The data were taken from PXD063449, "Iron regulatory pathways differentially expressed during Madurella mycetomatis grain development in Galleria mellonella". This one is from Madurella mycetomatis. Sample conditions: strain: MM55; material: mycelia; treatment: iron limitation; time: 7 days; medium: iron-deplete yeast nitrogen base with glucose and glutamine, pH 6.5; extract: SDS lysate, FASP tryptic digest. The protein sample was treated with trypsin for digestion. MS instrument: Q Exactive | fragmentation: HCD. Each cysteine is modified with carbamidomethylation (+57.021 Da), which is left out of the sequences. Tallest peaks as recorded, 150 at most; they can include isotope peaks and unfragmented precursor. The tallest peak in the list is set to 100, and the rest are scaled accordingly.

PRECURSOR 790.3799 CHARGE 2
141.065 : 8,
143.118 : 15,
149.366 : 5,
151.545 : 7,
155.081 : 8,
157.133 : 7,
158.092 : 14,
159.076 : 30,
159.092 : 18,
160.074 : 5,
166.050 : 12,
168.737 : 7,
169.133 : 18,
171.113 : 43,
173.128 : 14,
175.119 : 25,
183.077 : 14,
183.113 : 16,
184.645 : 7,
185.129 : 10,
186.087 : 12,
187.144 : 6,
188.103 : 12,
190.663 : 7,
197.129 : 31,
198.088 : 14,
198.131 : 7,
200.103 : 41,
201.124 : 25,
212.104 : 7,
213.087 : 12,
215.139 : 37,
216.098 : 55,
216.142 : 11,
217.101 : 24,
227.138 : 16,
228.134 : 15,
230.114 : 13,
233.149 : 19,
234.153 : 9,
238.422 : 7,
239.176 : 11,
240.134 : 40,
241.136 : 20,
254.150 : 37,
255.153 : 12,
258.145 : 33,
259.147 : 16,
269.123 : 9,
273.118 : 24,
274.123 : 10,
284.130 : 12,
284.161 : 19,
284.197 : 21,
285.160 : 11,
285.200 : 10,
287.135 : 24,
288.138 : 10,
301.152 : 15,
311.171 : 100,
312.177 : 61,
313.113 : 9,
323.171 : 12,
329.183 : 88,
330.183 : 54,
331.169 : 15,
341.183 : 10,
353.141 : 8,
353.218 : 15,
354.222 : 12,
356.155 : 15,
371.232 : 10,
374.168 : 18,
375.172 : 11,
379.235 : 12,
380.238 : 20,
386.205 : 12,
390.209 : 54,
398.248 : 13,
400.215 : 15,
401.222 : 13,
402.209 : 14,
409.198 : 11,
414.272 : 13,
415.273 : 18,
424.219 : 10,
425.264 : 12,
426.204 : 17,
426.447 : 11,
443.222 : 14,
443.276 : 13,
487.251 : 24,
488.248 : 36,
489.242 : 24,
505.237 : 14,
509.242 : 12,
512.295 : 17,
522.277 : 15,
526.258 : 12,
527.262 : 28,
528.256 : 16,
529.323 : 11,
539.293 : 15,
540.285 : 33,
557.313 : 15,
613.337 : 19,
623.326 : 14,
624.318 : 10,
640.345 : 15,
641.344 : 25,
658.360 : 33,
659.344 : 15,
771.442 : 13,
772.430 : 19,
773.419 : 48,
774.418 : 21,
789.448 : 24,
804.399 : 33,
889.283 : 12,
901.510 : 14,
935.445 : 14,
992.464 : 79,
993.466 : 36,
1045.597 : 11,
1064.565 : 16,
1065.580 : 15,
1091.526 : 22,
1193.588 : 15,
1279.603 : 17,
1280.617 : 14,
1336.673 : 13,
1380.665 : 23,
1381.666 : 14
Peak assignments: y1 +R at 175.12, y4 +AGS at 390.21, y5 +D at 505.24, y7 +WI at 804.40, y8 +M at 935.45, y9 +G at 992.46, y10 +V at 1091.53, y12 +ST at 1279.60, y13 +T at 1380.67, b2 +AQ at 200.10, b3 +T at 301.15, y1-NH3 at 158.09, b2-NH3 at 183.08, immonium W at 159.09, y9 13C at 993.47, y12 13C at 1280.62, y13 13C at 1381.67
What it could be:
* AQTSTVGMWIDAGSR - 0.99
PTMs: none; Monoisotopic mass: 1578.7460 Da; Intensity explained: 17%; From protein: mitochondrial processing peptidase (MMYC01_208510, A0A175VUV3); Taxon: Madurella mycetomatis; Order taken from the database: A1-Q2, S4-T5, W9-I10, A12-S14